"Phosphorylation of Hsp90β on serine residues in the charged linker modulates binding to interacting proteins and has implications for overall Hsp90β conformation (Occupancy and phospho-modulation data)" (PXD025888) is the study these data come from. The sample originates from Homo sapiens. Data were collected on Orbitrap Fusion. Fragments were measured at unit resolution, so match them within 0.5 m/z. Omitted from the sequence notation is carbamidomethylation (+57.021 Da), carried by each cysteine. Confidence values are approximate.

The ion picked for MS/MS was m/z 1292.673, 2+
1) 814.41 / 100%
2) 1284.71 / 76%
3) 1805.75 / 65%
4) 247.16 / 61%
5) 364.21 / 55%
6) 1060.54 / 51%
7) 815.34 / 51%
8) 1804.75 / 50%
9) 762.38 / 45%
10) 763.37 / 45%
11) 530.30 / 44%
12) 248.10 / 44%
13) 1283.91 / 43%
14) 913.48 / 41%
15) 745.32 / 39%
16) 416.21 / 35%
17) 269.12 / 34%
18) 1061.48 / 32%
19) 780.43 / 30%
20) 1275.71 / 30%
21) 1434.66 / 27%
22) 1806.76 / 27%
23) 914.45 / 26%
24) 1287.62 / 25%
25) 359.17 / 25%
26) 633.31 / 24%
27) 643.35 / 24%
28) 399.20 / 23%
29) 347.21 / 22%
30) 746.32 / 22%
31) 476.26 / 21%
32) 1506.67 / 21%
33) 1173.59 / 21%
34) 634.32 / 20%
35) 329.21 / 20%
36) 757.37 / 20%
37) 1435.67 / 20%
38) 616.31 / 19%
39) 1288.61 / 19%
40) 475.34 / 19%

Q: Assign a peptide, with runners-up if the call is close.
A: QK[Label:13C(6)15N(2)]VEGTEPTTAFNLFVGNLNFNK[Label:13C(6)15N(2)] (very strong)

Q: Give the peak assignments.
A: 247.16 [b2-18], 269.12 [y2], 347.21 [b3-17], 364.21 [b3], 399.20 [y3-17], 416.21 [y3], 475.34 [b4-18], 476.26 [b4-17], 530.30 [y4], 633.31 [b6-18], 643.35 [y5], 757.37 [y6], 762.38 [b7-18], 780.43 [b7], 814.41 [y7], 815.34 [y7 isotope], 913.48 [y8], 914.45 [y8 isotope], 1060.54 [y9], 1061.48 [y9 isotope], 1173.59 [y10], 1283.91 [prec-18(2+)], 1287.62 [y11], 1288.61 [y11 isotope], 1434.66 [y12], 1435.67 [y12 isotope], 1506.67 [b14-18], 1804.75 [y16], 1805.75 [y16 isotope]

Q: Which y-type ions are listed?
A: y2, y3, y4, y5, y6, y7, y8, y9, y10, y11, y12 and y16.